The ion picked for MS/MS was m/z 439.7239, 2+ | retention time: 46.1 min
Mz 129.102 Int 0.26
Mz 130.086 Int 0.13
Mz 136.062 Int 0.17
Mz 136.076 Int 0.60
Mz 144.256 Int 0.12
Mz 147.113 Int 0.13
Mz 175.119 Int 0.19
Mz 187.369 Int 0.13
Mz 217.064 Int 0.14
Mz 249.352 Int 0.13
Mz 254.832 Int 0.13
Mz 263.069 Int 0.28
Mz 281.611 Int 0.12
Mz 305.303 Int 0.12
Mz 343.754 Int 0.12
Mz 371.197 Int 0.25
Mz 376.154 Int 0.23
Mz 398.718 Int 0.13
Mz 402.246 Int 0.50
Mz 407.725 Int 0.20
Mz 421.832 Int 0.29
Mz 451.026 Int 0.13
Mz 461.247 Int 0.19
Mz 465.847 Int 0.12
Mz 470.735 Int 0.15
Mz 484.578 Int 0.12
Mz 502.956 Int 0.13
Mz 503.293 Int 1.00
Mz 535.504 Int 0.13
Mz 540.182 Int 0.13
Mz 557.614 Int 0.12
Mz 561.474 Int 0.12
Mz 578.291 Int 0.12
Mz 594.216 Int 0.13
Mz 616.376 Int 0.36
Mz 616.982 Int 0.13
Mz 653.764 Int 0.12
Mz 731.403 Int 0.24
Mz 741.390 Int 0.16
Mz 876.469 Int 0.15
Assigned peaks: y1 175.12, b2 263.07, b3 376.15, y4 402.25, p-CH4SO²⁺ 407.73, y5 503.29, y6 616.38, y7 731.40
Interpretation: M[Oxidation]DLTGLGR
Confidence: almost certain, 99%
PTMs: oxidation on M1 | Calculated monoisotopic mass: 877.4328 Da | Cleavages seen: 5 of 7 | Protein's organism: Chlamydomonas reinhardtii | Observed mass: 877.433 Da

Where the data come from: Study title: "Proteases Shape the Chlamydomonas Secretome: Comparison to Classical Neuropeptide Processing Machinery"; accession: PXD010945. This sample is of Chlamydomonas reinhardtii origin. Digestion: trypsin. Spectrometer: Orbitrap Fusion.